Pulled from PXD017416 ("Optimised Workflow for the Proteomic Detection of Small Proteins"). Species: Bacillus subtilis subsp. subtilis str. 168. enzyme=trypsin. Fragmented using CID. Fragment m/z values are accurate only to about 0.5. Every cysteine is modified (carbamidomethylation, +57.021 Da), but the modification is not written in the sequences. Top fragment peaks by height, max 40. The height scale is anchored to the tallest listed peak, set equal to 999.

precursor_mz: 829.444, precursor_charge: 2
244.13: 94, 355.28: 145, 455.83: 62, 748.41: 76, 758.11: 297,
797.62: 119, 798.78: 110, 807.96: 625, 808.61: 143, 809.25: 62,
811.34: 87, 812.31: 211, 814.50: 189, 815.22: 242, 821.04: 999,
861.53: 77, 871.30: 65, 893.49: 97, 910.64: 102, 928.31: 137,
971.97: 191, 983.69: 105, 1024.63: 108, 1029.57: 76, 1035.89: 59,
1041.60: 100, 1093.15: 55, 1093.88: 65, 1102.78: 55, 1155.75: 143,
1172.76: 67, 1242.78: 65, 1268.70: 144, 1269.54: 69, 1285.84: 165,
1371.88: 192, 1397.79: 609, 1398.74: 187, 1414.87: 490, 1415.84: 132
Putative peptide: [Carbamyl]-RNEILQLMMIEPK - low, 55%
Measured neutral mass: 1656.873 Da
Assignments:
* 244.13 = y2
* 748.41 = y6
* 861.53 = y7
* 1102.78 = y9
* 797.62 = b6
* 910.64 = b7
* 455.83 = b7++
* 1041.60 = b8
* 1172.76 = b9
* 1285.84 = b10
* 1414.87 = b11
* 355.28 = y3-H2O
* 1024.63 = b8-NH3
* 1155.75 = b9-NH3
* 1268.70 = b10-NH3
* 1397.79 = b11-NH3
* 1269.54 = b10-NH3 M+1
* 1398.74 = b11-NH3 M+1
* 1415.84 = b11 M+1